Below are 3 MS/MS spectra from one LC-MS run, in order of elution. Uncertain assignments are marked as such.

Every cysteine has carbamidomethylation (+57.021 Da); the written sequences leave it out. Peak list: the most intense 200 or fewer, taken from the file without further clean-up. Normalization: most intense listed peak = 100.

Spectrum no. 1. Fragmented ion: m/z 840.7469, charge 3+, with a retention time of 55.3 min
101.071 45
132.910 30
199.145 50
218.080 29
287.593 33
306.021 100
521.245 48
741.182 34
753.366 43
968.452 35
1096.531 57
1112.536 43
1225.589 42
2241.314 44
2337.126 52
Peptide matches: no confident match

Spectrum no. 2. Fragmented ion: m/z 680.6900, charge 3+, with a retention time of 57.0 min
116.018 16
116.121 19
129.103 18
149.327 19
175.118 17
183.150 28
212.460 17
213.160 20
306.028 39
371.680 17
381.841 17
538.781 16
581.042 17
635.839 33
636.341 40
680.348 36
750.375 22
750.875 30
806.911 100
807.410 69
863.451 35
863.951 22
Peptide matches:
#1 ESPLLNDYRGFLAEMKR at M+1 | 0.90
Calculated monoisotopic mass: 2038.0306 Da
Bond coverage: 5 of 16
Ions assigned: 806.911 y13(2+), 807.410 y13(2+) M+1, 636.341 b6-H2O, 680.348 prec(3+), 863.451 y14(2+), 635.839 y10(2+), 750.875 y12(2+) M+1, 863.951 y14(2+) M+1, 750.375 y12(2+), 175.118 y1

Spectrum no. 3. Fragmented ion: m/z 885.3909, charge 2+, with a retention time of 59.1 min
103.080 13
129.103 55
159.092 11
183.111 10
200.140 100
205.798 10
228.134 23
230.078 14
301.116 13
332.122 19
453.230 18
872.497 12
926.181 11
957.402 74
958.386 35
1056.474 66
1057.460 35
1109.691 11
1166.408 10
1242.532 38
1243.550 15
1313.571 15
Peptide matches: unidentified

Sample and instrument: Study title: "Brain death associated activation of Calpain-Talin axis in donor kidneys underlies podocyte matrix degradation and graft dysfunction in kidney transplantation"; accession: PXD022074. Organism: Homo sapiens. Recorded for this sample: run type: fraction series; material: kidney cortex biopsy, pooled; fraction: gel slice 23. For digestion, trypsin was used. MS instrument: Q Exactive HF.